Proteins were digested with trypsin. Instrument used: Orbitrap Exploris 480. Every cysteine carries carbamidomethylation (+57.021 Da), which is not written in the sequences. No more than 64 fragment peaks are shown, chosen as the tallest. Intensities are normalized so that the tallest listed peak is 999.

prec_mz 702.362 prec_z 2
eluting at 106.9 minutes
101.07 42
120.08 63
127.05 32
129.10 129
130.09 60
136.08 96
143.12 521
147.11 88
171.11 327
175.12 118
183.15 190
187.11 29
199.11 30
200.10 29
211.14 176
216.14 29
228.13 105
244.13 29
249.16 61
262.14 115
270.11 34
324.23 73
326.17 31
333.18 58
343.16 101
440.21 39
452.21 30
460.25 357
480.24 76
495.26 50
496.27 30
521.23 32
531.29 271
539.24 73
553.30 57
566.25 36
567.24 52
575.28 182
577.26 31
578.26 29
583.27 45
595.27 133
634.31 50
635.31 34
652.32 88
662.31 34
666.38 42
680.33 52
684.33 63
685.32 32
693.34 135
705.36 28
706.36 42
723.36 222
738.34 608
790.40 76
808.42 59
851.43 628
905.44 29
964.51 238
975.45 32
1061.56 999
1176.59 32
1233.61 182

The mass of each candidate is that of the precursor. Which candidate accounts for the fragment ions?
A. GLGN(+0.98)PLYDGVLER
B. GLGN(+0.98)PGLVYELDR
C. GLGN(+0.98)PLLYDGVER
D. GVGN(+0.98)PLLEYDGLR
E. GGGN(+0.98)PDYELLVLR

Final answer: C, GLGN(+0.98)PLLYDGVER. Number of matched b and y ions: 12 for A, 10 for B, 16 for C, 2 for D and 1 for E.

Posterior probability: 0.99
Labelled peaks: 175.12 y1; 460.25 y4; 575.28 y5; 738.34 y6; 851.43 y7; 964.51 y8; 1061.56 y9; 531.29 y9++; 1176.59 y10; 1233.61 y11; 171.11 b2; 228.13 b3; 343.16 b4; 440.21 b5; 553.30 b6; 666.38 b7; 143.12 a2; 183.15 internal-PL-CO; 211.14 internal-PL; 270.11 internal-GN(+0.98)P; 324.23 internal-PLL; 326.17 internal-N(+0.98)PL; 136.08 immonium Y